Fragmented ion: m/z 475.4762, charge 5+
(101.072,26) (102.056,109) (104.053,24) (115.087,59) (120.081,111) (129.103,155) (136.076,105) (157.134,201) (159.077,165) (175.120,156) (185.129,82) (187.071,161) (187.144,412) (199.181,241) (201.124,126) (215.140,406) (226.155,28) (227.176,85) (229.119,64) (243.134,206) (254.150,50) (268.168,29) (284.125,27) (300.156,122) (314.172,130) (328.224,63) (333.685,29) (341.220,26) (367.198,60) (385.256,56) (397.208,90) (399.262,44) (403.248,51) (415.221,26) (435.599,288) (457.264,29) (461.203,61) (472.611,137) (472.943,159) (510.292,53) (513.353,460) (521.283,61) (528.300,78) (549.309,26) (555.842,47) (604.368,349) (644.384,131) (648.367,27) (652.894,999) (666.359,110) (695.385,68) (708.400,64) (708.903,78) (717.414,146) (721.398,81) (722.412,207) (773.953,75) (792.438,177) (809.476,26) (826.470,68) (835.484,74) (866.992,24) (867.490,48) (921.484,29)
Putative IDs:
* TLLEAIDAIEPPKRPTDKPLR: secure, 99%
Formula: C106H181N29O32
Calculated monoisotopic mass: 2372.3427 Da
Intensity explained: 75%
Bonds covered: 15 of 20
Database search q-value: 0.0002
Taxon: Neurospora crassa
Residues whose order the peaks leave open: T1-L2, K13-R14, P15-D17, P19-L20
Annotation: imm E at 102.06 | int AI-28 at 157.13 | int DA-28 at 159.08 | y1 at 175.12 | int AI at 185.13 | int DA at 187.07 | a2 at 187.14 | int LL-28 at 199.18 | int ID-28 at 201.12 | b2 at 215.14 | int PK at 226.16 | int LL at 227.18 | int ID at 229.12 | int LE at 243.13 | int AID at 300.16 | int LEA at 314.17 | b3 at 328.22 | y3 at 385.26 | y10(3+) at 403.25 | y11(3+) at 435.60 | b4 at 457.26 | b5-18 at 510.29 | y4 at 513.35 | b5 at 528.30 | y9(2+) at 555.84 | y10(2+) at 604.37 | y11-17(2+) at 644.38 | y11(2+) at 652.89 | int PKRPTD at 695.39 | y12-18(2+) at 708.40 | y12-17(2+) at 708.90 | y12(2+) at 717.41 | y13(2+) at 773.95 | y14(2+) at 809.48 | y7 at 826.47 | y15(2+) at 866.99 | y15(2+)+i at 867.49

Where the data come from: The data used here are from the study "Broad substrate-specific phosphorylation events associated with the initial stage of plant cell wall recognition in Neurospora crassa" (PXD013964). Origin (species): Neurospora crassa. Recorded for this sample: strain: FGSC 2489; genotype: wild type; medium: Vogel's salts, pre-grown on 2% sucrose; treatment: cellobiose; dose: 0.5%; time: 2 minute. Protein digestion was performed with trypsin. Note that the instrument was Q Exactive.